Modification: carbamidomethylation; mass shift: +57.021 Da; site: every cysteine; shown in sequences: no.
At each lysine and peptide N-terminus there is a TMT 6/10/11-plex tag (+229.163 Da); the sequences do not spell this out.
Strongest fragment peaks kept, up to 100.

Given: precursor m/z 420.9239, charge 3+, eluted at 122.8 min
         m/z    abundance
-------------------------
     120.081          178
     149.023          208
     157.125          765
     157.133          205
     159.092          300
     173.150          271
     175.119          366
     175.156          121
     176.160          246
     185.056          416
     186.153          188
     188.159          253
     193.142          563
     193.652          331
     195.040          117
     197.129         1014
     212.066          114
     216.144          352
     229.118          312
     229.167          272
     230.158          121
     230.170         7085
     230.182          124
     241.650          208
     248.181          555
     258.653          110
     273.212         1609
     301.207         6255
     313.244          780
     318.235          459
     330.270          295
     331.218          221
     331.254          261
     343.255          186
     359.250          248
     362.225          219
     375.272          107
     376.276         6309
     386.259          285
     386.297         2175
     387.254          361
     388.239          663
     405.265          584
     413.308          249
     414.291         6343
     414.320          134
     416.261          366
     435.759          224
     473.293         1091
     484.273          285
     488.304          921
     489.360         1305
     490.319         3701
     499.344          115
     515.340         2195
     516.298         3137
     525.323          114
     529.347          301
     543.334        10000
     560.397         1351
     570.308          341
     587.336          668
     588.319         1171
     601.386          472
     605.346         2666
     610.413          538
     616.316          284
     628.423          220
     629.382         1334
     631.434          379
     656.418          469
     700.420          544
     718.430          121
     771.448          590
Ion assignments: 376.28 (y1 +K), 490.32 (y2 +N), 605.35 (y3 +D), 718.43 (y4 +I), 301.21 (b1 +A), 414.29 (b2 +I), 543.33 (b3 +E), 656.42 (b4 +I), 771.45 (b5 +D), 359.25 (y1-17), 473.29 (y2-17), 587.34 (y3-18), 588.32 (y3-17), 700.42 (y4-18), 525.32 (b3-18), 273.21 (a1), 386.30 (a2), 515.34 (a3), 628.42 (a4), 229.12 (ID internal), 230.17 (intact tag)
Peptide candidates:
1. AIEIDNK	98%
Mods: only the fixed ones
Chemical formula: C50[13C]8H99N11[15N]2O17
Theoretical neutral mass: 1259.7491 Da
Error: +0.6 ppm
Share of listed intensity explained: 70%
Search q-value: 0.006
Neutral mass: 1259.750 Da

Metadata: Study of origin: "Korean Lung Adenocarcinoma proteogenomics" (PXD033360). Organism of origin: Homo sapiens. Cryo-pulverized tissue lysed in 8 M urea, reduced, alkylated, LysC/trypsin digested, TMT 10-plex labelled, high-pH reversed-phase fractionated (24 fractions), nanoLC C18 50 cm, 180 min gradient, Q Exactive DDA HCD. The sample: material: lung tissue; clinical group: never-smoker lung adenocarcinoma without EGFR or ALK alteration; extract: tryptic peptides, high-pH reversed-phase fraction, global proteome; fraction: 14. The protease here was trypsin. Acquired on Q Exactive with HCD.